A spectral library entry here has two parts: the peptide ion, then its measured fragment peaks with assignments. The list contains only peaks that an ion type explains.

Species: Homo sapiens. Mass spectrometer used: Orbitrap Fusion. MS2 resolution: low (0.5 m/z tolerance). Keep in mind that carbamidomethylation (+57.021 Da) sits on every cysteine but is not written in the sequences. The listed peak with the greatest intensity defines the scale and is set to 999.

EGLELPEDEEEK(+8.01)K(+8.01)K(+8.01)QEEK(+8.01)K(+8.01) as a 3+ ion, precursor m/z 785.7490
187.05   88 "b2"
282.14   74 "b3-18"
291.25   49 "y2"
300.13   70 "b3"
411.19   95 "b4-18"
605.36   53 "y14^3"
794.53   82 "y12^2"
813.50   68 "y6"
840.02   47 "b14^2"
865.31   50 "b8-18"
898.64   146 "y14-18^2"
907.57   999 "y14^2"
949.55   55 "y7"
964.14   199 "y15^2"
1028.65   120 "y16^2"
Match probability: 99%

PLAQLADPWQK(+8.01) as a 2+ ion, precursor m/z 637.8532
137.14   166 "y1-18"
155.04   96 "y1"
159.03   94 "immonium W"
183.12   802 "a2"
211.13   487 "b2"
265.13   127 "y2-18"
266.17   197 "y2-17"
282.19   224 "b3"
283.14   195 "y2"
410.21   254 "b4"
411.21   80 "b4 M+1"
469.14   93 "y3"
495.31   56 "a5"
523.29   75 "b5"
549.30   108 "y4-17"
566.32   999 "y4"
567.31   267 "y4 M+1"
594.31   57 "b6"
681.32   88 "y5"
709.32   148 "b7"
752.35   139 "y6"
865.39   146 "y7"
866.36   57 "y7 M+1"
976.41   72 "y8-17"
993.43   59 "y8"
1064.52   203 "y9"
1065.48   136 "y9 M+1"
Match probability: 99%

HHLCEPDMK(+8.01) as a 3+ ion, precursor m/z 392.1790
110.09   702 "immonium H"
137.10   850 "y1-18"
155.05   544 "y1"
247.10   151 "a2"
268.13   106 "y2-18"
275.09   999 "b2"
286.20   607 "y2"
370.18   792 "b3-18"
371.15   156 "b3-18 M+1"
388.17   199 "b3"
401.23   142 "y3"
498.19   169 "y4"
Match probability: 99%

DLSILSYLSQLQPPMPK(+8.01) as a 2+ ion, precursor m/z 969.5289
201.12   124 "a2"
211.06   59 "b2-18"
229.07   117 "b2"
252.15   157 "y2"
298.11   193 "b3-18"
316.13   133 "b3"
383.17   83 "y3"
411.22   151 "b4-18"
429.19   81 "b4"
480.22   110 "y4"
559.30   53 "y5-18"
577.30   999 "y5"
578.30   148 "y5 M+1"
688.37   70 "y6-17"
705.30   54 "y6"
818.40   70 "y7"
1033.46   198 "y9"
1034.47   76 "y9 M+1"
1146.59   119 "y10"
1309.62   83 "y11"
1310.62   63 "y11 M+1"
1396.66   123 "y12"
1397.60   81 "y12 M+1"
1509.63   92 "y13"
1510.58   83 "y13 M+1"
Match probability: 99%